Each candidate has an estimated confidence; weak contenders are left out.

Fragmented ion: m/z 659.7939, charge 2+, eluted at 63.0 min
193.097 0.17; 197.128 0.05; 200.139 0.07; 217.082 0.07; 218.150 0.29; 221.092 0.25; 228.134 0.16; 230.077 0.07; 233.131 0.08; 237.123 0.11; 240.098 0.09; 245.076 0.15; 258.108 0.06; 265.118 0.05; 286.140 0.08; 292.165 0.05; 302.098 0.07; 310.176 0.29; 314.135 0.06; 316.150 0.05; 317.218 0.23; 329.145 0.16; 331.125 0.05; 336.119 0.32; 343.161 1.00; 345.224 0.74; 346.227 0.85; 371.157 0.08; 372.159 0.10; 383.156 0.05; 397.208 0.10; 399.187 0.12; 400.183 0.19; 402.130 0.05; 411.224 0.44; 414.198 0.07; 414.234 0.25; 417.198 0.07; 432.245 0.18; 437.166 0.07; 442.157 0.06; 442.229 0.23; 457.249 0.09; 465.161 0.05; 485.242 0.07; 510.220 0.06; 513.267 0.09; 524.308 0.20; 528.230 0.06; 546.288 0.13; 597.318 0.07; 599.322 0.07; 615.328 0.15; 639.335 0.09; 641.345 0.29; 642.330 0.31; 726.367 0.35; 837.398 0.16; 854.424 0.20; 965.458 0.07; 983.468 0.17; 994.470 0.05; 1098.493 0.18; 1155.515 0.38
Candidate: YGDEQSDITYK
Confidence: 99%
Mods: none; Calculated monoisotopic mass: 1317.5725 Da; Protein match: Outer membrane protein OmpH (ompH, Q8KFR8); Residues: 165-175; Species: Chlorobaculum tepidum; Order taken from the database: Y10-K11
Assigned peaks:
y2+: 310.18
y3+: 411.22
y4+: 524.31
y5+: 639.34
y6+: 726.37
y7+: 854.42
y8+: 983.47
y9+: 1098.49
y10+: 1155.52
b2+: 221.09
b3+: 336.12
b4+: 465.16
y2-H2O+: 292.17
y7-NH3+: 837.40
y8-H2O+: 965.46
a2+: 193.10
a4+: 437.17
internal-GDE: 302.10
internal-SDI: 316.15
internal-QSD: 331.13
internal-SDIT: 417.20

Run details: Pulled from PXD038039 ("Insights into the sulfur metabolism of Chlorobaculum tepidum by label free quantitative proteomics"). Source species: Chlorobaculum tepidum TLS. Proteins were subjected to digestion with trypsin. Which fragmentation method? HCD.